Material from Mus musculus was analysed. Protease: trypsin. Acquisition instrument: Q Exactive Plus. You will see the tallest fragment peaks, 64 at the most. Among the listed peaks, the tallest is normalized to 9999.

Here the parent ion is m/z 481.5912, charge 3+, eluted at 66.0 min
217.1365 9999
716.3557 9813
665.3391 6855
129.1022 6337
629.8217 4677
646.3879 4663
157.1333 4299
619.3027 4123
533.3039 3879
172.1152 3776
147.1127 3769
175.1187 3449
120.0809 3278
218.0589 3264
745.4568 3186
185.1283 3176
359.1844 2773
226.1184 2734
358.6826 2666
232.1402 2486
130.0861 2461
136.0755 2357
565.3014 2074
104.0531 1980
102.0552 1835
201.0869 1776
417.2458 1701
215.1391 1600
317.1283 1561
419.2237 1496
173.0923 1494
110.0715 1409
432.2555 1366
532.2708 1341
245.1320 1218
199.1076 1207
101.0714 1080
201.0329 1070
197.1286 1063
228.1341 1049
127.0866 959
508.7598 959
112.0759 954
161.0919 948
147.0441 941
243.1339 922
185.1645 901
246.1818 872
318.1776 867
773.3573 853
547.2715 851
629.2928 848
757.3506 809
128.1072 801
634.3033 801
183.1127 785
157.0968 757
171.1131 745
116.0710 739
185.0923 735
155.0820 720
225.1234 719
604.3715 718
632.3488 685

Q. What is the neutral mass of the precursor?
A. It is 1441.752 Da, since (m/z − 1.00728) × 3 gives that value.

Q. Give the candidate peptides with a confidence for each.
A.
  IAELEIQREEGR, almost certain, 99%

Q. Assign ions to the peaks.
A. imm. Q = 101.0714; imm. E = 102.0552; a2 = 157.1333; y1 = 175.1187; b2 = 185.1283; y2 = 232.1402; y8 2+ = 508.7598; y9 2+ = 565.3014; y10 2+ = 629.8217; y11 2+ = 665.3391; y6-NH3 = 757.3506

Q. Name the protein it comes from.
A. Ecotropic viral integration site 5 like (Evi5l, H3BKQ3), residues 675 to 686.